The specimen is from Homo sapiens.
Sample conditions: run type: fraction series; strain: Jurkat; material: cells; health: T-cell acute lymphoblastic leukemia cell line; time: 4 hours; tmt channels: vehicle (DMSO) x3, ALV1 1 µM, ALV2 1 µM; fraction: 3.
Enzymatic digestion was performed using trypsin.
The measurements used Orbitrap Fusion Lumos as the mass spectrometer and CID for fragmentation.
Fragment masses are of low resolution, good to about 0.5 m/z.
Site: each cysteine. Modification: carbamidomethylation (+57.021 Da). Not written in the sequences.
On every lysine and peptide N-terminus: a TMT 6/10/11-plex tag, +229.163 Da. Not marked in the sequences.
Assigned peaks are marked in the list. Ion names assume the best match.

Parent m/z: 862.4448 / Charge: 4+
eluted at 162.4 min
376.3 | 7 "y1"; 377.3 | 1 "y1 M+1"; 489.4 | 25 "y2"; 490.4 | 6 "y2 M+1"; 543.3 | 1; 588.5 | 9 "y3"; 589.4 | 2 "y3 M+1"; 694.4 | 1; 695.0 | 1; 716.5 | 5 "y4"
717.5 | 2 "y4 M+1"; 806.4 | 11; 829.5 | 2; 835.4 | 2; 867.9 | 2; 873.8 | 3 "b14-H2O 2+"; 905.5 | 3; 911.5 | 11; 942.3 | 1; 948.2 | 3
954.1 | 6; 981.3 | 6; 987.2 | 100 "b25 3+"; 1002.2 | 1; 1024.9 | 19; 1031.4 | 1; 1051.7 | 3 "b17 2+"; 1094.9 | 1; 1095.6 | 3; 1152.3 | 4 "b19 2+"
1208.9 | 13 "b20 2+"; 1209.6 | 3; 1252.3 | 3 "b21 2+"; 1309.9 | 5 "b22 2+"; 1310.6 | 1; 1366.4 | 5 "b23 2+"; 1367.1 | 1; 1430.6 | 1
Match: VVNIEGVDSNMCCGTHVSNLSDLQVIK
How sure: 90%
Could also be: n/a
Mods: only the fixed ones
Formula: C139[13C]8H246N38[15N]2O48S3
Theoretical neutral mass: 3445.7409 Da
Bonds covered: 9 of 26
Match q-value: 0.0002
Precursor neutral mass: 3445.750 Da
Order taken from the database: V1-V17, S18-N19